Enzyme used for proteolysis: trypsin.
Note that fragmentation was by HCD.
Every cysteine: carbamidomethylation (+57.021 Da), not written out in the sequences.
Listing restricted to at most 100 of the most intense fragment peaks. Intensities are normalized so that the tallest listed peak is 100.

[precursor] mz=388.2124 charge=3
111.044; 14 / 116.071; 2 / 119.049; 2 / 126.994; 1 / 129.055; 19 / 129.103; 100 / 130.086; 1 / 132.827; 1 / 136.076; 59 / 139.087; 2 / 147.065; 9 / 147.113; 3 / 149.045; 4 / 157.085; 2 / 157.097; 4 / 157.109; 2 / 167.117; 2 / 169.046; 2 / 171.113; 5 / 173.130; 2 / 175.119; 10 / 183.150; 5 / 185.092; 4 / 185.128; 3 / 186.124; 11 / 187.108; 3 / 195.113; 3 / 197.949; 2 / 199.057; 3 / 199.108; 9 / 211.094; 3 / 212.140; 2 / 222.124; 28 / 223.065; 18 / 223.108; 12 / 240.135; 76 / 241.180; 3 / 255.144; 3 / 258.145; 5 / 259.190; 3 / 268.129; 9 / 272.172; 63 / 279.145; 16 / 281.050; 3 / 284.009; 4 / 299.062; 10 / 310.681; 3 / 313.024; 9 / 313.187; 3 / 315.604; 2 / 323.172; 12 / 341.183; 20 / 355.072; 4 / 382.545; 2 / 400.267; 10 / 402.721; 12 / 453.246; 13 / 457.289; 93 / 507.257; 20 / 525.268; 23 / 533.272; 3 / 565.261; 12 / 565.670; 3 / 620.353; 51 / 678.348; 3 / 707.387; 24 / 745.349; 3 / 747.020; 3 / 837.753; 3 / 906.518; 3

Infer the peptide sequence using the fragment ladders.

A neutral mass of 1161.615 Da follows from the precursor at m/z 388.2124 with charge 3+.

Reading from the C-terminal end, the y series starts at water plus a proton (19.018):
y1 175.119: +156.101 = R
y2 272.172: +97.053 = P
y3 400.267: +128.095 = K
y4 457.289: +57.022 = G
y5 620.353: +163.064 = Y
y6 707.387: +87.034 = S
Subtracting the last y ion from MH+: 455.24 = a gap that this step does not resolve

Reading, N- to C-terminus: (455.24 Da)SYGKPR (unresolved stretches are given as masses).

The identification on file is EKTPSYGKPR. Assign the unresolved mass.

455.24: EKTP, 455.238 by calculation
Peptide mass: 1161.614 Da (calculated).

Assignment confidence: 99%
Interpreted peaks: y1 at 175.119 | y2 at 272.172 | y3 at 400.267 | y4 at 457.289 | y5 at 620.353 | y5(2+) at 310.681 | y6 at 707.387 | y7(2+) at 402.721 | y8(2+) at 453.246 | b2 at 258.145 | y1-H2O at 157.109 | y2-NH3 at 255.144 | b2-H2O at 240.135 | b3-H2O at 341.183 | b5-H2O at 525.268 | b7-H2O at 745.349 | int(PS-CO) at 157.097 | int(TP-CO) at 171.113 | int(PS) at 185.092 | int(GK) at 186.124 | int(TP) at 199.108 | int(PSYGK) at 533.272 | Y immonium at 136.076